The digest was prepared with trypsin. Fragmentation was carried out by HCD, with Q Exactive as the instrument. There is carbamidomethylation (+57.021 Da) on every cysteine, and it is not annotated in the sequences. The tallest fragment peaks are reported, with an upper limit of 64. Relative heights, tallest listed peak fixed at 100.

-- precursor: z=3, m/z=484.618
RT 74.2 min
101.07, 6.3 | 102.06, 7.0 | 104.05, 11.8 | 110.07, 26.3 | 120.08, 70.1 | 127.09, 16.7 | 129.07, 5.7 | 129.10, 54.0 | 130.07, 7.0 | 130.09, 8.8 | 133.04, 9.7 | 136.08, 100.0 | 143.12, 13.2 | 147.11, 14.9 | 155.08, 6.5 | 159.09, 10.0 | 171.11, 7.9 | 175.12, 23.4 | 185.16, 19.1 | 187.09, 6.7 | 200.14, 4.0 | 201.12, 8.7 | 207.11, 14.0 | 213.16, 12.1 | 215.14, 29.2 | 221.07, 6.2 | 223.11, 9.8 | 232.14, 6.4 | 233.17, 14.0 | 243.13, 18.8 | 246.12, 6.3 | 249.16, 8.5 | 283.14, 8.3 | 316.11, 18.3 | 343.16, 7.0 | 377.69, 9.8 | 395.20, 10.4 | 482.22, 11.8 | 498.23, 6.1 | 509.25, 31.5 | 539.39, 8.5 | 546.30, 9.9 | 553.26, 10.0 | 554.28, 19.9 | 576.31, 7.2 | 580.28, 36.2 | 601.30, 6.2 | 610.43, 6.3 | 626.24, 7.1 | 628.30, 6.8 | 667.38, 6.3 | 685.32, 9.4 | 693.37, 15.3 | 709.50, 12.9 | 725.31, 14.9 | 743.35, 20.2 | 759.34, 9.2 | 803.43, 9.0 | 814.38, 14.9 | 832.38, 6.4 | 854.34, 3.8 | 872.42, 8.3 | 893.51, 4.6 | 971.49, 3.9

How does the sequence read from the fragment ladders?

The precursor has m/z 484.618 and charge 3+, which gives a neutral mass of 1450.832 Da.

y ladder, starting at 19.018 for water plus a proton, read from the C-terminus:
y1 175.12: +156.10 = R
y2 232.14: +57.02 = G
y3 395.20: +163.06 = Y
y4 509.25: +114.05 = N
y5 580.28: +71.03 = A
y6 743.35: +163.07 = Y
y7 814.38: +71.03 = A
What is left from the last y ion to MH+: 637.46 = a gap, not read here

From the N-terminus, the b series, with one proton (1.007) as its origin:
b? 539.39: +538.38 = a gap, not read here
b? 709.50: +170.11 = possibly A + V, or G + L/I

b 539.39 plus y 814.38 differs from the neutral mass plus two protons by 99.08 = V

What the steps support is (538.38 Da)VAYANYGR; they leave the rest open.

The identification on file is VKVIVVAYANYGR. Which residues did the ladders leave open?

538.38 Da is VKVIV, whose residues add up to 538.384.
The peptide's calculated mass is 1450.830 Da.

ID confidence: confident
Matched peaks:
- immonium Y, 136.08
- y5+, 580.28
- y4+, 509.25
- y1+, 175.12
- y6+, 743.35
- y7+, 814.38
- b7+, 709.50
- y3+, 395.20
- b5+, 539.39
- y2+, 232.14